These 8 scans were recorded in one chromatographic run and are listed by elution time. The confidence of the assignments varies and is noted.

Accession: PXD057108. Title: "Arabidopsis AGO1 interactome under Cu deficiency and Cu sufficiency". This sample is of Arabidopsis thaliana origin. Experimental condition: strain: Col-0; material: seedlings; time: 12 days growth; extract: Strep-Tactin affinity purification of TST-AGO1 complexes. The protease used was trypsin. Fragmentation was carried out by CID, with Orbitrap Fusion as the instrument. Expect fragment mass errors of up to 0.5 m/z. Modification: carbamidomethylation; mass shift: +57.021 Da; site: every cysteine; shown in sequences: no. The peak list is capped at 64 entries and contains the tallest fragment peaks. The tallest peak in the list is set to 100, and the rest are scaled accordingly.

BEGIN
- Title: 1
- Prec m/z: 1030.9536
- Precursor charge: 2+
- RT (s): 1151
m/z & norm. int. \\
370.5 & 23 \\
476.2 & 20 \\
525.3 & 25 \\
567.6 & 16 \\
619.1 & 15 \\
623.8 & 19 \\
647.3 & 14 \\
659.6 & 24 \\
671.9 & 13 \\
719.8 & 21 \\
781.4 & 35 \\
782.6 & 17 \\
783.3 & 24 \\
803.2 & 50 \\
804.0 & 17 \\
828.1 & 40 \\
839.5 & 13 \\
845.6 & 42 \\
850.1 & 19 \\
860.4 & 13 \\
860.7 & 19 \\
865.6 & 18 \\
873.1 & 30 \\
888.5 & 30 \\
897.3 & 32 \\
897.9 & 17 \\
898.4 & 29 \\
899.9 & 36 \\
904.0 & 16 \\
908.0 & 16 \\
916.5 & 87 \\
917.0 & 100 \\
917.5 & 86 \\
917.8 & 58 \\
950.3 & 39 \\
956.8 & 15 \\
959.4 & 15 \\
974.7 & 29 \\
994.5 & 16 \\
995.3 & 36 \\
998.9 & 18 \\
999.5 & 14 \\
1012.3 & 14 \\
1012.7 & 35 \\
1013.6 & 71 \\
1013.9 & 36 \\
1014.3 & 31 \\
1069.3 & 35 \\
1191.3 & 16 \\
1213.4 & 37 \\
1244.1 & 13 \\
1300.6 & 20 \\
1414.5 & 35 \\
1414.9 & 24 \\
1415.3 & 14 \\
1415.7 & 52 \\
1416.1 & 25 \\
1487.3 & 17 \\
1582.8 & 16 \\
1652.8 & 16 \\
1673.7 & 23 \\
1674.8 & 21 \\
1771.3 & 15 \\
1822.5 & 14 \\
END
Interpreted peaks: y9 781.4; y12 +SGS 1012.3; y13 +G 1069.3; y15 +GS 1213.4; y16 +S 1300.6; y18 +GG 1414.5; y21 +STA 1673.7; b8 647.3; a8 619.1; y9 iso1 782.6; y21 iso1 1674.8
Top candidate: GSGSVSTAGGSGSGSGSGTGSSSTGK [0.90]
Mass error: +1.8 ppm
Share of listed intensity explained: 15%

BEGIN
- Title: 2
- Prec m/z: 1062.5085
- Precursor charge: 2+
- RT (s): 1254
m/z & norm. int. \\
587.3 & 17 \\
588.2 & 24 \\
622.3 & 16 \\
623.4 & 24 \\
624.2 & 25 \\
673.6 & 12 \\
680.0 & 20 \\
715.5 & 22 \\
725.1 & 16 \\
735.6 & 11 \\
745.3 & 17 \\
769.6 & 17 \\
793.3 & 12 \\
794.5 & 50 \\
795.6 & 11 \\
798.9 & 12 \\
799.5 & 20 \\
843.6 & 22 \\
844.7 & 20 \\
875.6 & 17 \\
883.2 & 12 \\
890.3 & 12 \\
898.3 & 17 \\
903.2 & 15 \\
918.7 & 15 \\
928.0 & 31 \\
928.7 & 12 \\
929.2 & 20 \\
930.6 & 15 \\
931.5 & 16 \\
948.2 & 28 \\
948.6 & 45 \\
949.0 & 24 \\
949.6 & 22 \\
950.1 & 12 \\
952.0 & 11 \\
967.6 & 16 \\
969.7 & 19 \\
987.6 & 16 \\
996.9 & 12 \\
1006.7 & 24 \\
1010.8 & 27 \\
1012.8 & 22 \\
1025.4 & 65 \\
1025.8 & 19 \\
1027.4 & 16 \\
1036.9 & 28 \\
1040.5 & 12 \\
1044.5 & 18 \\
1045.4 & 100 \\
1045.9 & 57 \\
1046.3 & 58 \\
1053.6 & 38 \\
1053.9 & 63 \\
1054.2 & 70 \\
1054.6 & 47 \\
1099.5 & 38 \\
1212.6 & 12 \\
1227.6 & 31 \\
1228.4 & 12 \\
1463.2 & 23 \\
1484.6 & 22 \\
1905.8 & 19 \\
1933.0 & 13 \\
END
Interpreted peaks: y4 587.3; y5 +Q 715.5; y6 +Q 843.6; y8 +QQ 1099.5; y9 +Q 1227.6; b6 769.6; b8 +QQ 1025.4; b5-H2O 623.4; b5-NH3 624.2; b15-NH3 1933.0; precursor-H2O^2 1053.9
Top candidate: QQQQQQQQQQQQHQFR [0.90]
Mass error: +0.9 ppm
Share of listed intensity explained: 21%

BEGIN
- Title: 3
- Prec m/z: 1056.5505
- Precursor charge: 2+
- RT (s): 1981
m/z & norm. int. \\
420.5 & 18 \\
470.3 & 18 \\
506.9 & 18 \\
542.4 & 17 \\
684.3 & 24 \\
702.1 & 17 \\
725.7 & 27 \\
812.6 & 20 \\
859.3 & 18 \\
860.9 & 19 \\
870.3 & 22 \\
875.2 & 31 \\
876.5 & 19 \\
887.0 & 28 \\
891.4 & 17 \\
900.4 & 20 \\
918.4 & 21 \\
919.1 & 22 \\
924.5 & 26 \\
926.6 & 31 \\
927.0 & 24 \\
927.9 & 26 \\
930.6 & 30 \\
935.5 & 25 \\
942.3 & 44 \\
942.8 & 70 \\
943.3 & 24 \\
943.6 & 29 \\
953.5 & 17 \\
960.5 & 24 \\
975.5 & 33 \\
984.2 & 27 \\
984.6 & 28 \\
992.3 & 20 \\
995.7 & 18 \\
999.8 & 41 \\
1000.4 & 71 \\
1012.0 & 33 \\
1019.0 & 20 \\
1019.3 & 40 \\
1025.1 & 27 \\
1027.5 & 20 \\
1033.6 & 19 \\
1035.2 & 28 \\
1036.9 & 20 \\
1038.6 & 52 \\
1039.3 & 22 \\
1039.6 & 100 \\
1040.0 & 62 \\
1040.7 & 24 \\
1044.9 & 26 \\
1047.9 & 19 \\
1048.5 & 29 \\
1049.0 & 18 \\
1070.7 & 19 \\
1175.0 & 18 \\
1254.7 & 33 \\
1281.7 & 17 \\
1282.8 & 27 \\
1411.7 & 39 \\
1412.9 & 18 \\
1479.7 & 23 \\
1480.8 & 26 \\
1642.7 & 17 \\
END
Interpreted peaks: y5 542.4; y6 +C 702.1; y14 1642.7; b4 470.3; b11 1281.7; y6-H2O 684.3; b8-NH3 924.5; b16^2 or y8-H2O 926.6; precursor-H2O^2 1047.9
Top candidate: VVRDENNNVKLECPAINK [0.90]
Mass error: +3.4 ppm
Share of listed intensity explained: 10%

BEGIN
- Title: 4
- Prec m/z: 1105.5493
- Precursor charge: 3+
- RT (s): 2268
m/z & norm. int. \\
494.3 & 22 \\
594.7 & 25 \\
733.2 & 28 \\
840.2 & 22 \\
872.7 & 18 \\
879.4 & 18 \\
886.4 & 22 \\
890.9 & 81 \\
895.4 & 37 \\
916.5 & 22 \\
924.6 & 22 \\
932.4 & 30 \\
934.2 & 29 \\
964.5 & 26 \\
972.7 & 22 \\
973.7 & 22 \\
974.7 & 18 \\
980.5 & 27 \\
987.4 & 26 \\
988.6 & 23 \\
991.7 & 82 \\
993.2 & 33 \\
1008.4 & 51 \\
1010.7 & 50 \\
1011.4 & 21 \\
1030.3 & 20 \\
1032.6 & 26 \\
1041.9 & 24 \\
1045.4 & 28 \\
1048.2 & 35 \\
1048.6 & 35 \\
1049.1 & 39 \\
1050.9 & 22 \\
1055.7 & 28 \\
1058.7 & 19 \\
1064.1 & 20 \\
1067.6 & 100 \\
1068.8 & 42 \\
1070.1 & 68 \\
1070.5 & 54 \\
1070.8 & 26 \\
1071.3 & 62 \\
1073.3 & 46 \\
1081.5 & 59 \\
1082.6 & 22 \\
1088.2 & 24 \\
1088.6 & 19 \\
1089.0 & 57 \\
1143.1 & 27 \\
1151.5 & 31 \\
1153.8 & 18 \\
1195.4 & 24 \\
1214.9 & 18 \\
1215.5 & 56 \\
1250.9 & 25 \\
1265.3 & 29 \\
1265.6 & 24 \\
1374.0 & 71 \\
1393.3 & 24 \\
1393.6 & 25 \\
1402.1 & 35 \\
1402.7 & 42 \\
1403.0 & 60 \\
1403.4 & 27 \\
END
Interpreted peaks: y15^2 890.9; y19^2 1081.5; y24^2 1374.0; y25^2 +G 1402.7; y27^3 +GV 987.4; y29^3 +LA 1048.6; y30^3 +G 1067.6; b13 1153.8; b24^2 1151.5; b25^2 +Q 1215.5; b7-H2O 494.3; y7 or b27^3 886.4
Top candidate: GGGLAGVGPVKMEPGQVSNDQQHGQVQQQQQK [0.90]
Mass error: +1.2 ppm
Share of listed intensity explained: 26%

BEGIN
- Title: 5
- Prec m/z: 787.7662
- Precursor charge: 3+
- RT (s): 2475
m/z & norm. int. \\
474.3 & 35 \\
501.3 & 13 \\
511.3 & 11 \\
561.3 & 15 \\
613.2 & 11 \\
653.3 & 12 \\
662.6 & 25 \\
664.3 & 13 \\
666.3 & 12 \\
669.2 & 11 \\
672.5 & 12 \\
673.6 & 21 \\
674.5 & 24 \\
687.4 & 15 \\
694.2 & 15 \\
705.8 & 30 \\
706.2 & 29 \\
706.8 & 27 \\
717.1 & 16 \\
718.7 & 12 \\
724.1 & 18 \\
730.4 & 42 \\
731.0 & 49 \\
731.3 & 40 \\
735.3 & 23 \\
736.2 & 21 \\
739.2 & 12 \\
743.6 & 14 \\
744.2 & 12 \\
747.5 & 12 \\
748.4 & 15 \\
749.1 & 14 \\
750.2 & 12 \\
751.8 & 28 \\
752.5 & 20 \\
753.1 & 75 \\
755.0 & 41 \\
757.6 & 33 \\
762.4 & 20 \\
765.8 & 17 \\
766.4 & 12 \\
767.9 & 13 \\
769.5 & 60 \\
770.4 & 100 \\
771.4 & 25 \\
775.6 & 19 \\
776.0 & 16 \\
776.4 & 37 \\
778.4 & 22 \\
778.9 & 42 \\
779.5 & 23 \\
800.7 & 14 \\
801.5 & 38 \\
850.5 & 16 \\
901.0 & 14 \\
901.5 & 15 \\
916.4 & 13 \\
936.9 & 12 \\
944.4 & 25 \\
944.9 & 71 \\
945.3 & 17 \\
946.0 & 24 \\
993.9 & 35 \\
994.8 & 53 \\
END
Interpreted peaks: y7 687.4; y15^2 757.6; y17^2 +VS 850.5; y18^2 +T 901.0; y19^2 +S 944.9; y20^2 +V 993.9; y21^3 +K 705.8; y22^3 +F 755.0; b4 474.3; b5 +S 561.3
Top candidate: VFKVSTVSTSPIDGQKPGTSGLR [0.90]
Mass error: +2.9 ppm
Share of listed intensity explained: 19%

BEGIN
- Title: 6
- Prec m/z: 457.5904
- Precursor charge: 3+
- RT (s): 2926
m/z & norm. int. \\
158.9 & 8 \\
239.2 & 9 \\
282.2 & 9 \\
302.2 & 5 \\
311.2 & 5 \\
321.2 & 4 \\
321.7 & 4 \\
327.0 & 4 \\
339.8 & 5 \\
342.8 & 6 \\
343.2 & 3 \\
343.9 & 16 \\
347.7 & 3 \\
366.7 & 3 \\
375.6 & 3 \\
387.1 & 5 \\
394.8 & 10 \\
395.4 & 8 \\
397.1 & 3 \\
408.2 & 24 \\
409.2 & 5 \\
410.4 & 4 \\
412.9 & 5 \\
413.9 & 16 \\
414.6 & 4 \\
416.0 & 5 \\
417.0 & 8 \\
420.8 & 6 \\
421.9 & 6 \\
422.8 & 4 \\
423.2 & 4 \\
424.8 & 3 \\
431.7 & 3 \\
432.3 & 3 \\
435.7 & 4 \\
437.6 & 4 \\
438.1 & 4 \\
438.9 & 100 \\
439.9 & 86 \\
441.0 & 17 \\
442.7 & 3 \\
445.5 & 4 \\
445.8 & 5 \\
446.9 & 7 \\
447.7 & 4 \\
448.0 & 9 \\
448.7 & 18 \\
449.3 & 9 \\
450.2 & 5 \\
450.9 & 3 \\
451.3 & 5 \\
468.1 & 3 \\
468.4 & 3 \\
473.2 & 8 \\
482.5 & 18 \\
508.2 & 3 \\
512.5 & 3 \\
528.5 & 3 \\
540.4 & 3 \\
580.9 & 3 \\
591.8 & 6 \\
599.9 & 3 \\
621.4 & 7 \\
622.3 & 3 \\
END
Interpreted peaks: y3 +SSK 321.2; y4 +S 408.2; b6 621.4; b10^2 482.5; y4 iso1 409.2; b6 iso1 622.3
Top candidate: LPPVTLGDGISSSK [0.90]
Mass error: +3.0 ppm
Share of listed intensity explained: 11%

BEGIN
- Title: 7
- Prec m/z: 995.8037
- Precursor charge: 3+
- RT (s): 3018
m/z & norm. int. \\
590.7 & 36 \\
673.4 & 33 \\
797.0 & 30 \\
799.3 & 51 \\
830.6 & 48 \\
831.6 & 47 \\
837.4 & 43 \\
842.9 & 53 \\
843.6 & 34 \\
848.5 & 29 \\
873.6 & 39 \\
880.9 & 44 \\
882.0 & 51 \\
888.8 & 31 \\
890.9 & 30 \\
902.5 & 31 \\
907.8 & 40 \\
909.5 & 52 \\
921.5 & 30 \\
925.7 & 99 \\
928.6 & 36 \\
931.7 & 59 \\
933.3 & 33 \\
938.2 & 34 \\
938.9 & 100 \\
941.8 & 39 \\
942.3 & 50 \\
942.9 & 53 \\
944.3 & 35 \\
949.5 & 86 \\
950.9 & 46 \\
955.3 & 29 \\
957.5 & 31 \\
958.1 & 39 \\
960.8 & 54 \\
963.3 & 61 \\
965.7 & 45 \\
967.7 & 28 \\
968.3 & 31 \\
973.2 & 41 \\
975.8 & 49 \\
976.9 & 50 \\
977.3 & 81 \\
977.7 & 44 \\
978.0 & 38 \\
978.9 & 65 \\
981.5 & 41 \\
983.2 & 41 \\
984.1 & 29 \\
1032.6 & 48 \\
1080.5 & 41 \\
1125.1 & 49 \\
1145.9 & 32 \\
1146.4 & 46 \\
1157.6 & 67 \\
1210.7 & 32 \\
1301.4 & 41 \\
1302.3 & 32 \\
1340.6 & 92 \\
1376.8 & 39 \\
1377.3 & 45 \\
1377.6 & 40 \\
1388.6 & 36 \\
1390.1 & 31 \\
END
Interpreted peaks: y9 1032.6; y20^2 1157.6; y22^3 +ND 848.5; b6 673.4; b8 +LY 949.5; b9 +M 1080.5; b11 +EM 1340.6; b14^2 +KES 842.9; b24^2 1376.8
Top candidate: TREGNDLYMEMKESGVINEQNLAESK [0.45]; TREGNDLYMEMKESGVINEQNIAESK [0.45]
I/L variants: identical fragment masses.

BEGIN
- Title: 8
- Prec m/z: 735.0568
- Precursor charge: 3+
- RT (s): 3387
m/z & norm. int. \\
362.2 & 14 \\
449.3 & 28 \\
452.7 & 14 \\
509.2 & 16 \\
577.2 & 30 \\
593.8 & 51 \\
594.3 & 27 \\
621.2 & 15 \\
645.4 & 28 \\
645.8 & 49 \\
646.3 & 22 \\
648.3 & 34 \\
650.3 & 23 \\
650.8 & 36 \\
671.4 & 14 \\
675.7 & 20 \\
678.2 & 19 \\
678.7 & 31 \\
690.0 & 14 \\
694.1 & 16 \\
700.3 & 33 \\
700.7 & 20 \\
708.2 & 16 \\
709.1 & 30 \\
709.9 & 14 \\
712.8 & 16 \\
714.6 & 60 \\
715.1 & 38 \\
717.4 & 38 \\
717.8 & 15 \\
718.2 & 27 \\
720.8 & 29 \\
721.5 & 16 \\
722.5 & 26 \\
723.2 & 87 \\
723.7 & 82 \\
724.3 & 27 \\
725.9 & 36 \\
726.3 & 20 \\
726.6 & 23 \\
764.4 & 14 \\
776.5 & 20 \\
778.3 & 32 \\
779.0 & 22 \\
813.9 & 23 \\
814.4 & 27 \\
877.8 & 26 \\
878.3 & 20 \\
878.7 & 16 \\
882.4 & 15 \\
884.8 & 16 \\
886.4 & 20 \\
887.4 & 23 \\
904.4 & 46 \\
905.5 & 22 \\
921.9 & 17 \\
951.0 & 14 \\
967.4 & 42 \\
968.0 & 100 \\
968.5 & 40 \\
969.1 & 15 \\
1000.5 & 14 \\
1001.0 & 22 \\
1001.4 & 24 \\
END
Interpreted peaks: y4 362.2; y5 +S 449.3; y6 +Q 577.2; y7 +A 648.3; y8 +Q 776.5; y9 +Q 904.4; y10^2 +I 509.2; y18^2 968.0; b11^2 593.8; b12^2 +I 650.8; b13^2 +Q 714.6; b14^2 +Q 778.3; b15^2 +A 813.9; b16^2 +Q 877.8; y9-H2O 886.4; y9-NH3 887.4; b19^2 or y10-NH3 1000.5; y9 iso1 905.5
Top candidate: GIVPFCKGLDVIQQAQSGTGK [0.90]
Mass error: +0.9 ppm
Share of listed intensity explained: 33%